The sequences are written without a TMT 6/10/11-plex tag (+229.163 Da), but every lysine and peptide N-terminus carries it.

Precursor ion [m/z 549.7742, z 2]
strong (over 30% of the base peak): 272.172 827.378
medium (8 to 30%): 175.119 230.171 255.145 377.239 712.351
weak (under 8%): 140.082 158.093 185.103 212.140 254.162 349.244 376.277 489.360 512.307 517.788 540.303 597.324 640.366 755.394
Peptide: FYGDDPR
Confidence: 0.99
Alternative assignments: none
Modifications: only the fixed ones; Theoretical neutral mass: 1097.5345 Da; Mass error: -0.6 ppm; Matched intensity: 93%; Cleavages seen: 6 of 6; Measured neutral mass: 1097.534 Da
Peaks accounted for:
158.09: y1-NH3+
175.12: y1+
230.17: tag ion
254.16: y2-H2O+
255.15: y2-NH3+
272.17: y2+
349.24: a1+
377.24: b1+
512.31: a2+
540.30: b2+
597.32: b3+
712.35: b4+
827.38: b5+

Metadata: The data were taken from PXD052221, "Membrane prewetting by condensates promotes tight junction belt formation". The sample comes from Canis lupus familiaris. Digestion of the proteins employed trypsin. MS instrument: Orbitrap Fusion Lumos.